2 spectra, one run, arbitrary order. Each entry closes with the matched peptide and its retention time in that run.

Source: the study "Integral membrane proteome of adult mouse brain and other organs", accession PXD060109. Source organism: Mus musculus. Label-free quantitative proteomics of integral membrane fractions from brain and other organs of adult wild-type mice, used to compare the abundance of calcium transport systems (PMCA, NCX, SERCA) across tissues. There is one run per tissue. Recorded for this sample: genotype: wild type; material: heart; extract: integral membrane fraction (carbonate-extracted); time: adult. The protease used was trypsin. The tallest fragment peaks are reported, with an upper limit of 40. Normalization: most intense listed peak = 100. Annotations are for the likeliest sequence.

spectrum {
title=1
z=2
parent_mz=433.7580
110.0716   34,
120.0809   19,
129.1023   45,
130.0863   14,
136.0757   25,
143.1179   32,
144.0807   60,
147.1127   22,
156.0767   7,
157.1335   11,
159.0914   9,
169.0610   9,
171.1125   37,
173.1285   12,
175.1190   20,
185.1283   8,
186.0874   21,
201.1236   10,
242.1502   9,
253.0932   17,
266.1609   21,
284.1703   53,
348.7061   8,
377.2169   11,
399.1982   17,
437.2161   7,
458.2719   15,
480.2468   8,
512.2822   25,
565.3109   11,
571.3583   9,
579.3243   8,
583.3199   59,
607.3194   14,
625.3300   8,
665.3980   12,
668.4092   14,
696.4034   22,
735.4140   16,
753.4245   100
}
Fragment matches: 147.1127 y1; 284.1703 y2; 399.1982 y3; 512.2822 y4; 583.3199 y5; 696.4034 y6; 348.7061 y6^2; 753.4245 y7; 377.2169 y7^2; 171.1125 b2; 129.1023 y1-H2O; 130.0863 y1-NH3; 266.1609 y2-H2O; 565.3109 y5-H2O; 735.4140 y7-H2O; 143.1179 a2; 157.1335 LA-CO internal; 185.1283 LA internal; 242.1502 GLA internal; 253.0932 DH internal; 437.2161 ALDH internal; 110.0716 imm. H
Proposed sequence: IGLALDHK, probability 0.99
RT (min): 72.2

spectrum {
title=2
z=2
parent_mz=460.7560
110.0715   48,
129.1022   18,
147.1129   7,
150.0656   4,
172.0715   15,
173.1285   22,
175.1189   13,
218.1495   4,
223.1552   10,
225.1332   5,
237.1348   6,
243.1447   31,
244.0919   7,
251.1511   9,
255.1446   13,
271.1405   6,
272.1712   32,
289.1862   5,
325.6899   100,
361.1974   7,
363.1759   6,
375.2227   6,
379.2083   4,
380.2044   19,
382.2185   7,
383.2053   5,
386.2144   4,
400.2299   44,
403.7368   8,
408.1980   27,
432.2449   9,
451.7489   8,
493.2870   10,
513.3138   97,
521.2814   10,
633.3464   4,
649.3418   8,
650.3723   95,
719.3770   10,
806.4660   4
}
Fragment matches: 175.1189 y1; 272.1712 y2; 400.2299 y3; 513.3138 y4; 650.3723 y5; 325.6899 y5^2; 375.2227 y6^2; 806.4660 y7; 403.7368 y7^2; 432.2449 y8^2; 172.0715 b3; 271.1405 b4; 408.1980 b5; 521.2814 b6; 649.3418 b7; 255.1446 y2-NH3; 382.2185 y3-H2O; 383.2053 y3-NH3; 633.3464 y5-NH3; 243.1447 a4; 380.2044 a5; 493.2870 a6; 451.7489 p-H2O^2; 223.1552 HI-CO internal; 237.1348 VH internal; 251.1511 HI internal; 379.2083 HIQ internal; 110.0715 imm. H
Proposed sequence: GGGVHIQPR, probability 0.99
RT (min): 29.3